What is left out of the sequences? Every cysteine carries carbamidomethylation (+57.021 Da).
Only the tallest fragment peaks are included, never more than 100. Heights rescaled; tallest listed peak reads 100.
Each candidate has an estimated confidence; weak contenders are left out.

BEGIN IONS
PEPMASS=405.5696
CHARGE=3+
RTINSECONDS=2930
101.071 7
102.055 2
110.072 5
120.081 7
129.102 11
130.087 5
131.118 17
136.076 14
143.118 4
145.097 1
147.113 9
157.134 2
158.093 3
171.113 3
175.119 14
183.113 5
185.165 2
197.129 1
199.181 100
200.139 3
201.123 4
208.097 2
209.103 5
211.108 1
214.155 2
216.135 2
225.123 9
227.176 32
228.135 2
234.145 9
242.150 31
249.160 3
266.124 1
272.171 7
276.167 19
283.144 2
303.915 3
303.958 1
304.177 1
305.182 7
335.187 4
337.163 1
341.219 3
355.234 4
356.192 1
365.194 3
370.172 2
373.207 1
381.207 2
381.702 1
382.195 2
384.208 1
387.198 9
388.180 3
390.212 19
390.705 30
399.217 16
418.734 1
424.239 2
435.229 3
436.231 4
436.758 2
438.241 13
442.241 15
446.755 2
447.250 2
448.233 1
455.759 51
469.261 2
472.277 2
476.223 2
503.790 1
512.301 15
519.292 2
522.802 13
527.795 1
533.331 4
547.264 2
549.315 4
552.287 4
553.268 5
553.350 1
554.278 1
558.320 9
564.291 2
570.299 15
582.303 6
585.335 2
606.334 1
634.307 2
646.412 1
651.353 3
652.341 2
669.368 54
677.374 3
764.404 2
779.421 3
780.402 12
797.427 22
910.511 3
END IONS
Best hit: GLGLRENGIGTK (fairly confident)
Modifications: none | Precursor error: +7.5 ppm | Share of listed intensity explained: 28% | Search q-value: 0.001 | From protein: Acin1 protein (Acin1, Q05D19) | Species: Mus musculus
Ion assignments: imm. E (102.055); y1-H2O+ (129.102); y1-NH3+ (130.087); a2+ (143.118); y1+ (147.113); b2+ (171.113); a3+ (200.139); y4-NH3++ (201.123); b3+ (228.135); y3+ (305.182); b4+ (341.219); b8-H2O++ (390.212); b8-NH3++ (390.705); b8++ (399.217); b9-H2O++ (446.755); b9-NH3++ (447.250); b9++ (455.759); b8-H2O+ (779.421); b8-NH3+ (780.402); b8+ (797.427); b9+ (910.511)

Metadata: Sampled organism(s): Mus musculus. Experimental condition: genotype: wild type; health: healthy. Enzyme used for proteolysis: trypsin. For these measurements the instrument was Q Exactive HF-X and fragmentation was done by HCD.